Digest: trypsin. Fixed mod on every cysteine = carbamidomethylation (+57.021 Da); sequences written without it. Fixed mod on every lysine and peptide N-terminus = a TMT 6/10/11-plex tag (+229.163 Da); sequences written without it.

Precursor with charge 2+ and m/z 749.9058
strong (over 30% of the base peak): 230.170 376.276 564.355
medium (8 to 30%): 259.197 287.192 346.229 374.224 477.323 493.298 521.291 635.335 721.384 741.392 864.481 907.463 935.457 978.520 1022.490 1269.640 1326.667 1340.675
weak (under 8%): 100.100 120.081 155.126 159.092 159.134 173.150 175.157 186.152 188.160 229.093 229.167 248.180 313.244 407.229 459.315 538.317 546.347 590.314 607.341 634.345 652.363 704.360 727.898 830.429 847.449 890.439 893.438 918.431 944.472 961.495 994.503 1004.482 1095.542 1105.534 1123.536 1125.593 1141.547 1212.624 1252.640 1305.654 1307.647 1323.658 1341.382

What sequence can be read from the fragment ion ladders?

The 2+ precursor at m/z 749.9058 corresponds to a neutral mass of 1497.797 Da.

Reading the y ions from the C-terminus, with water plus a proton (19.018) as the start:
y1 376.276: +357.258 = K(+229.16)
y2 477.323: +101.047 = T
y3 564.355: +87.032 = S
y5 864.481: +300.126 = possibly H + Y, or N + W
y6 978.520: +114.039 = N
y7 1125.593: +147.073 = F
y8 1212.624: +87.031 = S
Subtract the last y ion from the whole peptide (MH+): 286.18 = G with the terminal +229.16

b series, read from the N-terminus, beginning at a proton (1.007):
b1 287.192: +286.185 = G with the terminal +229.16
b2 374.224: +87.032 = S
b3 521.291: +147.067 = F
b4 635.335: +114.044 = N
b6 935.457: +300.122 = possibly H + Y, or N + W
b7 1022.490: +87.033 = S
b8 1123.536: +101.046 = T
The whole peptide (MH+ - H2O) lies 357.26 above the last b ion, matching K(+229.16)

That gives GSFN<300.122>STK; these steps do not settle the rest.

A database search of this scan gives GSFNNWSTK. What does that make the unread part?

Gap 300.122 -> NW (300.122)
The peptide's calculated mass is 1497.798 Da.

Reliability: almost certain, 99%
Peak assignments: 120.081 -> imm. F, 159.092 -> imm. W, 229.093 -> int(NN), 230.170 -> intact tag, 259.197 -> a1, 287.192 -> b1, 346.229 -> a2, 374.224 -> b2, 376.276 -> y1, 459.315 -> y2-H2O, 477.323 -> y2, 493.298 -> a3, 521.291 -> b3, 546.347 -> y3-H2O, 564.355 -> y3, 607.341 -> a4, 635.335 -> b4, 741.392 -> precursor-NH3++, 847.449 -> y5-NH3, 864.481 -> y5, 907.463 -> a6, 918.431 -> b6-NH3, 935.457 -> b6, 961.495 -> y6-NH3, 978.520 -> y6, 1004.482 -> b7-H2O, 1022.490 -> b7, 1095.542 -> a8, 1105.534 -> b8-H2O, 1123.536 -> b8, 1125.593 -> y7, 1212.624 -> y8